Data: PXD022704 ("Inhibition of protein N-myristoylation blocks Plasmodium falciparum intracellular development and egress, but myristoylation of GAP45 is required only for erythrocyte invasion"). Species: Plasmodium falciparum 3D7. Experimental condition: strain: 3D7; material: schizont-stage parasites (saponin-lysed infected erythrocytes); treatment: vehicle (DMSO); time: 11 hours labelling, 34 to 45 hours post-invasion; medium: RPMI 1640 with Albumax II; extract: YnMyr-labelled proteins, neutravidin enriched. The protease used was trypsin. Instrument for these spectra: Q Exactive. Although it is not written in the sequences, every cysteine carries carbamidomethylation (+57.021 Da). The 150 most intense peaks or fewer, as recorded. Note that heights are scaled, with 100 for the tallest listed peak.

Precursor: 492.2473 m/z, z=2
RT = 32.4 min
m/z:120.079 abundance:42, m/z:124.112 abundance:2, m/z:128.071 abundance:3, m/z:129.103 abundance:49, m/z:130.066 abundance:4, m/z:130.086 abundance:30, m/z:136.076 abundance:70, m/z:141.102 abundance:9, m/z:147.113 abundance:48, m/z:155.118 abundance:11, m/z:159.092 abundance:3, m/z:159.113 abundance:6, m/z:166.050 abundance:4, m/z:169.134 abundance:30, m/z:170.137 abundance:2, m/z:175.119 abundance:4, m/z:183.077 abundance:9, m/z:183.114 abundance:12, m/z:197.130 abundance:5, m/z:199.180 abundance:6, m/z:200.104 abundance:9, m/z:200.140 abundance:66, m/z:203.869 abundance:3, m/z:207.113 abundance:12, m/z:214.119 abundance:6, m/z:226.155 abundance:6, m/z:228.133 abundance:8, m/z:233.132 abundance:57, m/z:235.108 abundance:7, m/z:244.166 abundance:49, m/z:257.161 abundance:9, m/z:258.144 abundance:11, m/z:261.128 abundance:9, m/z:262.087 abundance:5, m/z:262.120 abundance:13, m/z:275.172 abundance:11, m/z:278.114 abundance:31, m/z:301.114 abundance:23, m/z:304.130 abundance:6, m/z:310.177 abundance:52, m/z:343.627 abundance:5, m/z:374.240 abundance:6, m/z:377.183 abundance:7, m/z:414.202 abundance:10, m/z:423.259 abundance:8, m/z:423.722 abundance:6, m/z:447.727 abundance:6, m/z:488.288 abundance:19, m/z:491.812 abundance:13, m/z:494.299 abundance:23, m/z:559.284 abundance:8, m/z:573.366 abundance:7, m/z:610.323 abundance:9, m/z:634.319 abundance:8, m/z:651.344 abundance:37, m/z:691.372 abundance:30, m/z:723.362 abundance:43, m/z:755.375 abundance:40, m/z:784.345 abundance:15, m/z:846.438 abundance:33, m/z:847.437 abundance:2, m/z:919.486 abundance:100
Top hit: M[+15.9949]LNDALYK
Probability: 99%
Theoretical neutral mass: 982.4794 Da
Taxon: Plasmodium falciparum
Neutral mass: 982.480 Da
Fragment matches: 129.103 y1-H2O, 130.086 y1-NH3, 136.076 imm Y, 147.113 y1, 197.130 b2-CH4SO, 233.132 a2, 261.128 b2, 301.114 internal NDA, 310.177 y2, 414.202 internal LNDA, 423.259 y3, 494.299 y4, 610.323 b6-CH4SO, 723.362 y6